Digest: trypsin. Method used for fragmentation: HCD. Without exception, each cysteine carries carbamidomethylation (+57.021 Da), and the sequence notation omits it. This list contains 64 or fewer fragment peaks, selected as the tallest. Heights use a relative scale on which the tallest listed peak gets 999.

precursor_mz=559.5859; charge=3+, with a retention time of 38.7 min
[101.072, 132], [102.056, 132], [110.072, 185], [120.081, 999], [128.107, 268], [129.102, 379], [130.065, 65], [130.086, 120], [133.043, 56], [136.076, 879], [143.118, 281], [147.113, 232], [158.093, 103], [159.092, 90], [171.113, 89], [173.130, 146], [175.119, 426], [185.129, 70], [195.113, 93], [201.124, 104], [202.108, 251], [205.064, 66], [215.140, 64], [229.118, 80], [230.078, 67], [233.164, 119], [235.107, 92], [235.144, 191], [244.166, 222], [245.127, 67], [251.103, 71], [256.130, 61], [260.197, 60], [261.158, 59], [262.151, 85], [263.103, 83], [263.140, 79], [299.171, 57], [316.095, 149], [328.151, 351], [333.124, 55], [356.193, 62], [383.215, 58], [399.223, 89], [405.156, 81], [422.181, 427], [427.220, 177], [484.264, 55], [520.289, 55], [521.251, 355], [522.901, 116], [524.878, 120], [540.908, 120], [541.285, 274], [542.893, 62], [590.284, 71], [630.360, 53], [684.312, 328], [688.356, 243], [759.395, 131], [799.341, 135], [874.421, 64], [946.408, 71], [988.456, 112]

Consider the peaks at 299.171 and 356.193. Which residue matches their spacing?
Spacing 57.022 -> glycine (G), residue mass 57.021.

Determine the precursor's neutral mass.
It comes to 1675.736 Da, via (m/z − 1.00728) × 3.

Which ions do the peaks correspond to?
y1 +R (175.119); y2 +S (262.151); y3 +C (422.181); y4 +V (521.251); y5 +Y (684.312); y6 +D (799.341); y7 +F (946.408); b2 +AV (171.113); b3 +Q (299.171); b4 +G (356.193); y1-NH3 (158.093); y2-NH3 (245.127); y3-NH3 (405.156); a2 (143.118); internal LD-CO (201.124); internal GM(ox) (205.064); internal LD (229.118); internal DF-CO (235.107); internal YV-CO (235.144); internal DF (263.103); internal YV (263.140); internal QGM(ox) (333.124); imm(Q) (101.072); imm(F) (120.081); imm(C(cam)) (133.043); imm(Y) (136.076)

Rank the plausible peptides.
AVQGM(ox)LDFDYVCSR
Reliability: near certain, 99%
Runners-up: none in contention

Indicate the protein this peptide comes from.
ATP-citrate synthase (ACLY, P53396), residues 508 to 521.

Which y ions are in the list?
y1, y2, y3, y4, y5, y6 and y7.

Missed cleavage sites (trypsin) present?
Zero missed sites.

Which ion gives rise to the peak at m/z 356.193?
m/z 356.193 = b4; the first 4 residues (AVQG), charge 1+.